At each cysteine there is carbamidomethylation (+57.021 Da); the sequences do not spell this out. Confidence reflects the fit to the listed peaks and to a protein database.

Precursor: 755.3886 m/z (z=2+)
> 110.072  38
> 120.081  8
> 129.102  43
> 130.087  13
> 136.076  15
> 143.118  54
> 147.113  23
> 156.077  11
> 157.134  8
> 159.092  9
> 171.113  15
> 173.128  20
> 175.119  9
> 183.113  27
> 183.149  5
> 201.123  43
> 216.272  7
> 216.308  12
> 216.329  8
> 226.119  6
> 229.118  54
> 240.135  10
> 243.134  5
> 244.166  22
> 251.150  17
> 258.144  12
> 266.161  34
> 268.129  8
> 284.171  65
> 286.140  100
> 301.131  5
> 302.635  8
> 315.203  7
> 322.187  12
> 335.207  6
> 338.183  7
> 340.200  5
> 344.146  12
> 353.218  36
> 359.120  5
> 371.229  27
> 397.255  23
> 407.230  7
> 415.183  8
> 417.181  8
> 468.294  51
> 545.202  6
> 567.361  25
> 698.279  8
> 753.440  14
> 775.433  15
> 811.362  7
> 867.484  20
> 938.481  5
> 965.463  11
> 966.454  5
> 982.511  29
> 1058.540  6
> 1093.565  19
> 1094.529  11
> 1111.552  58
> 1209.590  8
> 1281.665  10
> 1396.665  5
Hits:
* LDGIEDNWVALHK (firm)
PTMs: none
Calculated monoisotopic mass: 1508.7623 Da
Precursor error: +0.2 ppm
Cleavages seen: 11 of 12
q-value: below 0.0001
From protein: Spectrin beta chain (EmuJ_000849000, A0A068YF82)
Location: 1136-1148
Protein's organism: Echinococcus multilocularis
Order not fixed by the main ion series: L1-D2
What each peak is: 147.11 = y(1), 284.17 = y(2), 397.26 = y(3), 468.29 = y(4), 567.36 = y(5), 753.44 = y(6), 867.48 = y(7), 982.51 = y(8), 1111.55 = y(9), 1281.67 = y(11), 229.12 = b(2), 286.14 = b(3), 129.10 = y(1)-H2O, 130.09 = y(1)-NH3, 266.16 = y(2)-H2O, 1094.53 = y(9)-NH3, 268.13 = b(3)-H2O, 201.12 = a(2), 258.14 = a(3), 143.12 = int. GI-CO, 171.11 = int. GI, 243.13 = int. IE, 251.15 = int. LH, 301.13 = int. NW, 322.19 = int. ALH, 359.12 = int. EDN, 415.18 = int. DGIE, 545.20 = int. EDNW, 110.07 = H immonium, 159.09 = W immonium

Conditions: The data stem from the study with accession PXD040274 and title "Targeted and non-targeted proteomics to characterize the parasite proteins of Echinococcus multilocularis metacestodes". The sample material stems from Echinococcus multilocularis. Sample conditions: material: metacestode vesicle tissue; method: nanoLC C18, Q Exactive, data-dependent label-free. The enzyme used for digestion was trypsin. For these spectra the fragmentation method was HCD.